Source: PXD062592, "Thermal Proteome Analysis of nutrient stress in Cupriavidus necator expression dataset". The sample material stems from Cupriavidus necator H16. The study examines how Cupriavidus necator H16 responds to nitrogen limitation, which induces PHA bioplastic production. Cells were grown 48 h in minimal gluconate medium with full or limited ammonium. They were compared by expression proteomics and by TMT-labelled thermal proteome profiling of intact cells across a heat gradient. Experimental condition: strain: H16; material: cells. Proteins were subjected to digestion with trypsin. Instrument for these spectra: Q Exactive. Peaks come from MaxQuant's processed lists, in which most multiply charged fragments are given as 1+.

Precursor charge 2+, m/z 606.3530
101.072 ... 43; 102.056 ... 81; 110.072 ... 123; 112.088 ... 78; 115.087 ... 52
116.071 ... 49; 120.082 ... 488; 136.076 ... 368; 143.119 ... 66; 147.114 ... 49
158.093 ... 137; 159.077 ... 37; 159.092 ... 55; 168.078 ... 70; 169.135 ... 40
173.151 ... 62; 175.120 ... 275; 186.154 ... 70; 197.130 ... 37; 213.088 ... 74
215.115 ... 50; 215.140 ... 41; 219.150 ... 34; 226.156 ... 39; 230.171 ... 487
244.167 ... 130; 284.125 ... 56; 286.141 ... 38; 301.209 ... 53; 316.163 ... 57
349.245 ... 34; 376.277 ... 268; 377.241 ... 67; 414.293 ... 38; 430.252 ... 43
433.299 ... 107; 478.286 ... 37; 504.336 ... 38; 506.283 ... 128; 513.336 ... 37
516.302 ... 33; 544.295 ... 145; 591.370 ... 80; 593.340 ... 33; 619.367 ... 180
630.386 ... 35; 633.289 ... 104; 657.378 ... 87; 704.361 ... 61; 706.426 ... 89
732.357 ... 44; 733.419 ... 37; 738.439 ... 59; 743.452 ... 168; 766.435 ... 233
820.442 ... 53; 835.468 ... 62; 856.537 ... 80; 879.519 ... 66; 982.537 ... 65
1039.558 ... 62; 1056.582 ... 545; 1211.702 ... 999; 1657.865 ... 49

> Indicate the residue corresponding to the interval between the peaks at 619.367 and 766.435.
Observed 147.068, residue mass 147.068, matched to phenylalanine (F).

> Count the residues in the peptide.
8 amino acid residues.

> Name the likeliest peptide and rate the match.
1. [TMT6plex]-FELFITGR 99%

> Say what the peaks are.
102.056: imm. E
112.088: imm. R-NH3
120.082: imm. F
158.093: y1-NH3
175.120: y1
215.115: y2-NH3
230.171: whole tag
316.163: y3-NH3
349.245: a1
377.241: b1
478.286: a2
506.283: b2
591.370: a3
593.340: y5
619.367: b3
706.426: y6
738.439: a4
766.435: b4
835.468: y7
879.519: b5
1211.702: prec

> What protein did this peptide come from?
Lysine--tRNA ligase (lysS, Q0KCG3), residues 423 to 430.

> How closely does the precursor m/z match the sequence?
The theoretical m/z is 606.3529, which gives an error of +0.1 ppm.

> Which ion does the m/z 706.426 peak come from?
The identity of the m/z 706.426 peak is y6: the last 6 residues (LFITGR), charge 1+.

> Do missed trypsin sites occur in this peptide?
There are none.